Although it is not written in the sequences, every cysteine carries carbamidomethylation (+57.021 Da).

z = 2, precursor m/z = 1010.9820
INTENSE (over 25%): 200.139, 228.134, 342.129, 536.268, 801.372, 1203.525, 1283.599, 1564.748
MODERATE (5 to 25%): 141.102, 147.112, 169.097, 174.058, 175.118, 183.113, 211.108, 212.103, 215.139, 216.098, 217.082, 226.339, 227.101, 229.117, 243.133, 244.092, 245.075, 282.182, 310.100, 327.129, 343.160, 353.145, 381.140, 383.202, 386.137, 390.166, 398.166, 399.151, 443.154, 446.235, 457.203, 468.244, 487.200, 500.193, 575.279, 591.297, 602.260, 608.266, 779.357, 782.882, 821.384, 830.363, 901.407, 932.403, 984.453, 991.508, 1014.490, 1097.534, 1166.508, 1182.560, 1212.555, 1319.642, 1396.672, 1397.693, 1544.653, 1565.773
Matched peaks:
141.102: int PA-CO
169.097: int PA
200.139: a(2)
211.108: b(2)-NH3
212.103: int NP
228.134: b(2)
229.117: y(2)-NH3
282.182: int PAL
327.129: int DNP
343.160: b(3)
383.202: y(3)
398.166: int DNPA
457.203: b(4)
468.244: int PALAD
591.297: y(5)
608.266: b(6)-NH3
782.882: y(14)^2
821.384: y(7)
984.453: y(8)
1097.534: y(9)
1212.555: y(10)
1283.599: y(11)
1396.672: y(12)
Suggested sequence: NIDNPALADIYTEHAHQV (highly likely)
Monoisotopic mass: 2019.9650 Da; Precursor error: -7.7 ppm; Explained intensity: 46%; Cleavages seen: 11 of 17; Taxon: Homo sapiens; Precursor neutral mass: 2019.949 Da

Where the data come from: Origin (species): Homo sapiens. Conditions of this sample: clinical group: rheumatoid arthritis; material: CD14+ monocytes; treatment: tocilizumab; time: 4 months; method: LC-MS/MS Q Exactive. Fragmented using HCD.